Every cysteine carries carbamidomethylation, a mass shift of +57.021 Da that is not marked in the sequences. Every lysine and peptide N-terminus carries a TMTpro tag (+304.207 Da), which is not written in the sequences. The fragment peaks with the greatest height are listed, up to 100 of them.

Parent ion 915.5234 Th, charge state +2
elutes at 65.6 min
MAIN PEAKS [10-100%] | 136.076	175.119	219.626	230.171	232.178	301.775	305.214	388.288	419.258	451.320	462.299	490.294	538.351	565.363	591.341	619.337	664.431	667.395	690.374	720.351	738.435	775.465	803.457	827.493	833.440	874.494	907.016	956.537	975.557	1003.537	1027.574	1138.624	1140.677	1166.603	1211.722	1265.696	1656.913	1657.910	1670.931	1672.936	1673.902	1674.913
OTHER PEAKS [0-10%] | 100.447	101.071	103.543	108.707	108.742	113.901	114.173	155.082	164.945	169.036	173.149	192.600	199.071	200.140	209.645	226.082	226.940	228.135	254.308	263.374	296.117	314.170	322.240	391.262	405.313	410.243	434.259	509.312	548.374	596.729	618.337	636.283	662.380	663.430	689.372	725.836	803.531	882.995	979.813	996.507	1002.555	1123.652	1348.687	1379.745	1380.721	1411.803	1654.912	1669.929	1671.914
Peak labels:
ion	m/z
y1	451.320
y2	565.363
y3	664.431
y4	827.493
y5	956.537
y6	1027.574
b1	419.258
b2	490.294
b3	619.337
b4	690.374
b5	803.457
b6	874.494
b7	1003.537
b8	1166.603
a1	391.262
a2	462.299
a3	591.341
a4	662.380
a5	775.465
internal EAL	314.170
immonium Y	136.076
cleaved tag	305.214
Sequences that fit:
- NAEALAEYVNK	90%
Formula: C69[13C]14H134N16[15N]4O25
Monoisotopic mass: 1829.0180 Da
Precursor error: +7.8 ppm
Precursor neutral mass: 1829.032 Da
Stretches of unproven order: none

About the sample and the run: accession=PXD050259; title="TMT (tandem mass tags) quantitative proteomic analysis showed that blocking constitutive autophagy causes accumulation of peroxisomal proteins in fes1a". The specimen is from Arabidopsis thaliana. The sample: material: seedlings; medium: MS solid medium. Digest: trypsin. Recorded with HCD fragmentation (instrument: Q Exactive HF).